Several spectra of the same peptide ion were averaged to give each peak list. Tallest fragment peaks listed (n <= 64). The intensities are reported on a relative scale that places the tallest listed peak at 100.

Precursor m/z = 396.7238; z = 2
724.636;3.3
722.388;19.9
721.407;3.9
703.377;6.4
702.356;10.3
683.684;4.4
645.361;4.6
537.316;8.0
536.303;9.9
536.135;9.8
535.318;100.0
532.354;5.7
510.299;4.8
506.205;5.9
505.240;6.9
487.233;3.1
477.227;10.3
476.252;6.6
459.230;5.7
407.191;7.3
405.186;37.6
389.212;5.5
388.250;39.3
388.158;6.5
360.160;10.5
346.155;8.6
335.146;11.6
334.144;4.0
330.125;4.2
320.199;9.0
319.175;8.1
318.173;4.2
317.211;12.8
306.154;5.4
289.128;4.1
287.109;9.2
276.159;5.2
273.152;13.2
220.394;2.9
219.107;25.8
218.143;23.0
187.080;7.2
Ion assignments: 218.143 = y2, 317.211 = y3, 388.250 = y4, 535.318 = y5, 721.407 = y6, 405.186 = b3, 219.107 = int FA, 306.154 = int WF-CO, 318.173 = int FAV, 334.144 = int WF, 389.212 = int FAVA
Potential peptides:
- AWFAVAK - very strong
Modifications: none | Molecular formula: C40H57N9O8 | Order not shown by the fragments: A6-K7

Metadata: Organism: Zea mays. Fragmentation by CID.